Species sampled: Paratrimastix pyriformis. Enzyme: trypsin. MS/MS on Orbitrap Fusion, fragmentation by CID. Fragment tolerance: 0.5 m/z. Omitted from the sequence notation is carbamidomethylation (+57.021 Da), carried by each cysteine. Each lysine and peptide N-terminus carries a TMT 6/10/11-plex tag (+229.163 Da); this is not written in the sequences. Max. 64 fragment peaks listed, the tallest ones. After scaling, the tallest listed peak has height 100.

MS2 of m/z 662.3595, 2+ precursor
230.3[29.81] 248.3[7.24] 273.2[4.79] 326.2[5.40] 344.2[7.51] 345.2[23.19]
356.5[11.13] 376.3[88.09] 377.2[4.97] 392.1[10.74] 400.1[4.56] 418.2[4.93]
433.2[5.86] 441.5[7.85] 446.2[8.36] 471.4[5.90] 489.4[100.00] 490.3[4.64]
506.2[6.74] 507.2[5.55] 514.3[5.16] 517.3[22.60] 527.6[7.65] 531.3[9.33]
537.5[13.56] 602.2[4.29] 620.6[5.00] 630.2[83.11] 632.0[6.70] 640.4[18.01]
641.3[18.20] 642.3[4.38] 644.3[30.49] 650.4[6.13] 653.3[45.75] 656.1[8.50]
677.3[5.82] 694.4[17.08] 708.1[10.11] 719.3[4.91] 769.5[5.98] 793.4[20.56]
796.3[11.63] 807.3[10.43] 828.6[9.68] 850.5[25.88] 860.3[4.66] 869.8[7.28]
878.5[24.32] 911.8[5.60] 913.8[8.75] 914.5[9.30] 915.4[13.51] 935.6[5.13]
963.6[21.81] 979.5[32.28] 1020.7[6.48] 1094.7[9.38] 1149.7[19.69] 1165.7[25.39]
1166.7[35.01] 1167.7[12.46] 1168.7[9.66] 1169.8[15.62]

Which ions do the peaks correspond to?
344.2 = y3-NH3, 345.2 = b1, 418.2 = a2, 446.2 = b2, 489.4 = a3, 514.3 = y5-NH3, 517.3 = b3, 531.3 = y5, 630.2 = b4, 653.3 = prec-H2O^2, 677.3 = y6-NH3, 694.4 = y6, 793.4 = b5, 807.3 = y7, 850.5 = b6, 878.5 = y8, 935.6 = a7, 963.6 = b7, 979.5 = y9, 1020.7 = b8, 1149.7 = b9

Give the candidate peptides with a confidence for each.
DTAIYGLGER - 0.99

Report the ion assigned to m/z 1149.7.
mz=1149.7; ion=b9; description=the first 9 residues (DTAIYGLGE), charge 1+

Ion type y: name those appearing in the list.
y5, y6, y7, y8 and y9.